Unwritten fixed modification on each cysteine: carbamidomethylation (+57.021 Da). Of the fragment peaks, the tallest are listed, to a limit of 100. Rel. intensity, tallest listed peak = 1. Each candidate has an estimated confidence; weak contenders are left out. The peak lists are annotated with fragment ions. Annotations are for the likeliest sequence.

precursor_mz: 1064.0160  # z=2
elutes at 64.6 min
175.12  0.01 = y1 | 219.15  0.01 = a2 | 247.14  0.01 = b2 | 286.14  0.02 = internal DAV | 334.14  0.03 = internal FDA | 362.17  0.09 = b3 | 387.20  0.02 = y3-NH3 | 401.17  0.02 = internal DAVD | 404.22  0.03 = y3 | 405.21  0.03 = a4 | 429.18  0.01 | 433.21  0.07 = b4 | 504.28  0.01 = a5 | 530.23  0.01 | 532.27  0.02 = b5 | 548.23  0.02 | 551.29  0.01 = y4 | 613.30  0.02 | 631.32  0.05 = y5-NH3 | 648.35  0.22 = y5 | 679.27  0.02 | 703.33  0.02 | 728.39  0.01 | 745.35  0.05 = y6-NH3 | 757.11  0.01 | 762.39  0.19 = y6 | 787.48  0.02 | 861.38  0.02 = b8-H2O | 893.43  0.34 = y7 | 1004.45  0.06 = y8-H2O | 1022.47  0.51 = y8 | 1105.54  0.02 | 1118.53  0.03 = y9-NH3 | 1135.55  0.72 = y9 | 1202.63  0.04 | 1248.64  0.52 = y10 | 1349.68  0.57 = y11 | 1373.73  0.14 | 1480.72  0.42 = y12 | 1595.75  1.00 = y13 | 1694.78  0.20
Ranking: {"VFDAVDMTLLEMNPFTQR": "secure, 99%"}
PTMs: none; Chemical formula: C94H147N23O29S2; Monoisotopic mass: 2126.0176 Da; Matched intensity: 90%; Backbone bonds with an ion: 15 of 17; Observed mass: 2126.017 Da; Order not fixed by the main ion series: V1-F2, T16-Q17

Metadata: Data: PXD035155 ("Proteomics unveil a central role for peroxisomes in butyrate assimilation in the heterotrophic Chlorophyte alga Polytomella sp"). Species of origin: Polytomella sp. SAG 198.80. The protease here was trypsin. Measurements were performed with Q Exactive HF as the instrument.